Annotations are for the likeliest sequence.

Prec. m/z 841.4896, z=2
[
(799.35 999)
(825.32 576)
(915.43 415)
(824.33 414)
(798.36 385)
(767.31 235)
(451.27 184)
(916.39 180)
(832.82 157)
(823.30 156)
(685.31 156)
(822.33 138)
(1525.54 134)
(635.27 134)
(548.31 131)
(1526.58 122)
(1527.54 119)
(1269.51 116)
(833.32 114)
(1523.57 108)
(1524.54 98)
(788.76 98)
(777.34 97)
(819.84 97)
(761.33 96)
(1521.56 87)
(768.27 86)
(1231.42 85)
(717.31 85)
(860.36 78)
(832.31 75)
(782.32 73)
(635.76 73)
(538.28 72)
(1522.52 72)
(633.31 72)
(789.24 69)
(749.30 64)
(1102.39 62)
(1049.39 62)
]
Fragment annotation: y1 = 451.27, y4 = 822.33, y6 = 1049.39, b3 = 633.31, b4 = 761.33, b5 = 860.36, b7 = 1102.39, b8 = 1231.42, precursor-NH3(2+) = 833.32
Top hit: [TMTpro]-TVQQVNQEK[TMTpro] (confidence 90%)
Molecular formula: C60[13C]14H126N16[15N]4O23
Precursor error: -0.6 ppm
Intensity explained: 14%
Bonds covered: 5 of 8
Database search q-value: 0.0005
Source protein: DNA repair protein RAD50 (RAD50, Q92878)
Protein positions: 824-832

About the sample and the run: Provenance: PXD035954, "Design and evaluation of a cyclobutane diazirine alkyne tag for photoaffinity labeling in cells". Sample organism: Homo sapiens. The protease used was trypsin. Instrument used: Orbitrap Fusion Lumos. Fragmentation used: CID. Low-resolution MS/MS; allow 0.5 m/z on fragment masses.